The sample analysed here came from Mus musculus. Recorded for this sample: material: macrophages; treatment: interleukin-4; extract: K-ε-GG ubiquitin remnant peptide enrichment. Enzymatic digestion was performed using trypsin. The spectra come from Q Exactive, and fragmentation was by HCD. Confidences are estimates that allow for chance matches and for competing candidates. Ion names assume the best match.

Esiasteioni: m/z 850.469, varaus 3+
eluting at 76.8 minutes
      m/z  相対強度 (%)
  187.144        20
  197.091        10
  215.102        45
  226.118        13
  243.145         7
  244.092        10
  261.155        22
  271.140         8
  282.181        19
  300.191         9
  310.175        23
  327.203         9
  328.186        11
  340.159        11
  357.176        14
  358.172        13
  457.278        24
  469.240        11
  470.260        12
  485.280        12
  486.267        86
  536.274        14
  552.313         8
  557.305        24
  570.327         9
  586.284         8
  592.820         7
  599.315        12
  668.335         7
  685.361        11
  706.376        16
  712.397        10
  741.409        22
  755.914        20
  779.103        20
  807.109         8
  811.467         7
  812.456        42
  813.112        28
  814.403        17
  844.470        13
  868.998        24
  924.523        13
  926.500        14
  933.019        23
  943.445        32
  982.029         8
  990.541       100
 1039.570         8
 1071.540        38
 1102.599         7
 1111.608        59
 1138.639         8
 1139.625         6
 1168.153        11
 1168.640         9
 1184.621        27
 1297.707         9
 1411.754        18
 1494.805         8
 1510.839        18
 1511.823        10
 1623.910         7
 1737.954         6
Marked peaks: 261.155 = y2, 486.267 = y4, 557.305 = y5, 814.403 = y7, 943.445 = y8, 1071.540 = y9, 536.274 = y9²⁺, 1184.621 = y10, 592.820 = y10²⁺, 1297.707 = y11, 1411.754 = y12, 706.376 = y12²⁺, 1510.839 = y13, 755.914 = y13²⁺, 1623.910 = y14, 812.456 = y14²⁺, 868.998 = y15²⁺, 990.541 = y17²⁺, 1111.608 = y18²⁺, 741.409 = y18³⁺, 1168.153 = y19²⁺, 779.103 = y19³⁺, 215.102 = b2, 328.186 = b3, 570.327 = b4, 926.500 = b7, 1039.570 = b8, 1138.639 = b9, 933.019 = b15²⁺, 243.145 = y2-H2O, 469.240 = y4-NH3, 982.029 = y17-NH3²⁺, 1102.599 = y18-H2O²⁺, 197.091 = b2-H2O, 310.175 = b3-H2O, 552.313 = b4-H2O, 300.191 = a3, 844.470 = precursor-H2O³⁺, 226.118 = internal-PQ, 244.092 = internal-DQ, 327.203 = internal-IVN, 340.159 = internal-PQN, 357.176 = internal-DQL, 358.172 = internal-K[GG]D, 457.278 = internal-TLK[GG], 470.260 = internal-DQLI, 599.315 = internal-LK[GG]DQ
Peptide call: [Acetyl]-ATLK[GG]DQLIVNLLKEEQAPQNK, 99%
Bonds covered: 16 of 20
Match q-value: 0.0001
Stretches of unproven order: A1-T2, D5-Q6, P18-Q19, N20-K21